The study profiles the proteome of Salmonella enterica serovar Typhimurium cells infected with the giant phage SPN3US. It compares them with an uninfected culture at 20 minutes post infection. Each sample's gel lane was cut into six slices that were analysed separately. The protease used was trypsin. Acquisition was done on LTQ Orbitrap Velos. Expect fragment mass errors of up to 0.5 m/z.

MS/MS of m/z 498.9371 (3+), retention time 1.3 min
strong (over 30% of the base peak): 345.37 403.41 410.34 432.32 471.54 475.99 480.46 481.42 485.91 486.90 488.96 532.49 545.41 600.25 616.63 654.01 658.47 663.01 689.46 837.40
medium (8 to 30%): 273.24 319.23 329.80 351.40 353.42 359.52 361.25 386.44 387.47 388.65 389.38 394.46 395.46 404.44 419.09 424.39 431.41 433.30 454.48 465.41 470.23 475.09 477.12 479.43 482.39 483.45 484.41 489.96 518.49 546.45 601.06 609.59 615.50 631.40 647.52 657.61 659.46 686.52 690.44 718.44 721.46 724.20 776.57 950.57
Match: GLDSSYTLILIDGK, probability 0.99
Modifications: none; Elemental formula: C67H111N15O23; Calculated mass: 1493.7977 Da; Intensity explained: 33%; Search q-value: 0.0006; Order not shown by the fragments: G1-L2, D3-S5, Y6-T7, D12-K14
Annotated peaks: 319.23 is y(3), 386.44 is y(7)²⁺, 410.34 is b(8)-H2O²⁺, 432.32 is y(4), 433.30 is y(4) 13C, 475.99 is b(9)²⁺, 518.49 is y(9)²⁺, 532.49 is b(10)²⁺, 545.41 is y(5), 546.45 is y(5) 13C, 658.47 is y(6), 659.46 is y(6) 13C, 663.01 is y(12)²⁺, 837.40 is b(8), 950.57 is b(9)